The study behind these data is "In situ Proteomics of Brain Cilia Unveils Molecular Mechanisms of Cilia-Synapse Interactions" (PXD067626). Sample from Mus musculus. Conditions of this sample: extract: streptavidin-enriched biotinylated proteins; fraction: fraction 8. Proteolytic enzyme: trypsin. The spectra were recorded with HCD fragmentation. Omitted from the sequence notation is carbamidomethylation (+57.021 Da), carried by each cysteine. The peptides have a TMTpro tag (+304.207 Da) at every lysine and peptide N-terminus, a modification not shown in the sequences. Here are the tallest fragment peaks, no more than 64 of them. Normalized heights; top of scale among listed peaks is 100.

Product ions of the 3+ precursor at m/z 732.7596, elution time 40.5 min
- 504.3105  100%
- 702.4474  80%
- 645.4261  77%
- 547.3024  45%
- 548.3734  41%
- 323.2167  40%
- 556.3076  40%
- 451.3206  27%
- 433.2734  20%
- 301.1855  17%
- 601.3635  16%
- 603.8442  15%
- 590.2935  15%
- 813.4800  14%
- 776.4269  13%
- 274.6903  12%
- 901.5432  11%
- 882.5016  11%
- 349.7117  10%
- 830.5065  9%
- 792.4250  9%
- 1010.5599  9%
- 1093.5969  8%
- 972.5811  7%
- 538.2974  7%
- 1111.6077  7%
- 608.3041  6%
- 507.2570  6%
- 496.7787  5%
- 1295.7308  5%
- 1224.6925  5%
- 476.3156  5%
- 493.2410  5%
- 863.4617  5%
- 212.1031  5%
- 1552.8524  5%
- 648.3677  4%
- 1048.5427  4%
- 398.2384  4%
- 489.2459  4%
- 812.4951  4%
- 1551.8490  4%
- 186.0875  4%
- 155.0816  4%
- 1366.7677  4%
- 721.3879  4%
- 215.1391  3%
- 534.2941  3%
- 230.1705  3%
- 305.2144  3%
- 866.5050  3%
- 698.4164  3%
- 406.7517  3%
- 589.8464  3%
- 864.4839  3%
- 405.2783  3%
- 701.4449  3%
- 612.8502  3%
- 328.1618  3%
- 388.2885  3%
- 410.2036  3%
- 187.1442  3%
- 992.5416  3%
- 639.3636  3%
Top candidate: QAPPPSQTLAAQGPPK (99%)
Chemical formula: C86[13C]14H164N22[15N]4O28
Monoisotopic mass: 2195.2559 Da
Error: +0.5 ppm
Intensity explained: 70%
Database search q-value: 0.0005
Source protein: Protein piccolo (Pclo, Q9QYX7)
Protein positions: 904-919
Precursor neutral mass: 2195.257 Da
What each peak is:
| m/z | ion |
|---|---|
| 155.0816 | GP internal |
| 186.0875 | QG internal |
| 187.1442 | TL-CO internal |
| 215.1391 | TL internal |
| 274.6903 | y2++ |
| 305.2144 | whole tag |
| 323.2167 | y3++ |
| 328.1618 | AAQG internal |
| 405.2783 | a1 |
| 410.2036 | PPSQ internal |
| 433.2734 | b1 |
| 451.3206 | y1 |
| 476.3156 | a2 |
| 504.3105 | b2 |
| 507.2570 | PPPSQ internal |
| 548.3734 | y2 |
| 601.3635 | b3 |
| 608.3041 | PPPSQT internal |
| 645.4261 | y3 |
| 698.4164 | b4 |
| 702.4474 | y4 |
| 813.4800 | y5-NH3 |
| 830.5065 | y5 |
| 864.4839 | b6-H2O |
| 882.5016 | b6 |
| 901.5432 | y6 |
| 972.5811 | y7 |
| 992.5416 | b7-H2O |
| 1010.5599 | b7 |
| 1093.5969 | b8-H2O |
| 1111.6077 | b8 |
| 1224.6925 | b9 |
| 1295.7308 | b10 |
| 1366.7677 | b11 |
| 1551.8490 | b13 |
| 1552.8524 | b13 isotope |